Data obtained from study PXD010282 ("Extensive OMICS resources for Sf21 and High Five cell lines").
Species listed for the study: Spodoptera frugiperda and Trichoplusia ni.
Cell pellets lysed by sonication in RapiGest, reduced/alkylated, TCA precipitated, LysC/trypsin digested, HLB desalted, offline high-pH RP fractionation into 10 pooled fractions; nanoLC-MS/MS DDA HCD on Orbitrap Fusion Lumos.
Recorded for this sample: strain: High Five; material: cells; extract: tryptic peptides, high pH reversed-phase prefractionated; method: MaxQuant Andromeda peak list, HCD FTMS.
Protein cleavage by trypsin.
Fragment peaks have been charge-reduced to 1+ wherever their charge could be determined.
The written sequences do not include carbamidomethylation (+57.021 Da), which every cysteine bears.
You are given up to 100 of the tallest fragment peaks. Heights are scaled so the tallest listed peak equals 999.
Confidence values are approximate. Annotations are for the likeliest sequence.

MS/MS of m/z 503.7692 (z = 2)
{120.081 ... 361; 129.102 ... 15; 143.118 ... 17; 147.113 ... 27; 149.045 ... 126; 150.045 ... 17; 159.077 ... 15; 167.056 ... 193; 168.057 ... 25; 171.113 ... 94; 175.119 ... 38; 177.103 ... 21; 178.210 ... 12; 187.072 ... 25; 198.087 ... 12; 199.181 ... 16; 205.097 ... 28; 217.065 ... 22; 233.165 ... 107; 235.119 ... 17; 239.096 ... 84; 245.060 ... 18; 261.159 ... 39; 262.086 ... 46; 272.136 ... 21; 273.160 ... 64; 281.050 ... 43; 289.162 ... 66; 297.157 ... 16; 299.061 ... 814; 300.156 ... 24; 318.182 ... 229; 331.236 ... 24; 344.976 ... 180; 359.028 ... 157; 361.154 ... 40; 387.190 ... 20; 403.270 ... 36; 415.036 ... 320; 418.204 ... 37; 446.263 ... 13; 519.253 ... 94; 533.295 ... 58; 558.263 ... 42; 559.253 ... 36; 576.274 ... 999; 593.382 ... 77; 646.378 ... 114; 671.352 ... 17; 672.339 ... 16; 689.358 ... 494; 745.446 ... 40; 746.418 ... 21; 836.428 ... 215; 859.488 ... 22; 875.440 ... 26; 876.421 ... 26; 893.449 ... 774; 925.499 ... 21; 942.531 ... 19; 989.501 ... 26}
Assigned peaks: 576.274 y5; 893.449 y8; 689.358 y6; 120.081 Imm-F; 318.182 b3; 836.428 y7; 233.165 FL-CO internal; 519.253 y4; 171.113 b2; 289.162 y2; 558.263 y5-H2O; 261.159 FL internal; 175.119 y1; 418.204 y3; 559.253 y5-NH3; 205.097 GF internal; 876.421 y8-NH3; 875.440 y8-H2O; 177.103 GF-CO internal; 272.136 y2-NH3; 671.352 y6-H2O; 143.118 a2; 159.077 GT internal
Top hit: IGFLGTENR - very high, 99%
Molecular formula: C44H71N13O14
Monoisotopic mass: 1005.5243 Da
Intensity explained: 57%
Backbone bonds with an ion: 8 of 8
Observed mass: 1005.524 Da
Order not fixed by the main ion series: none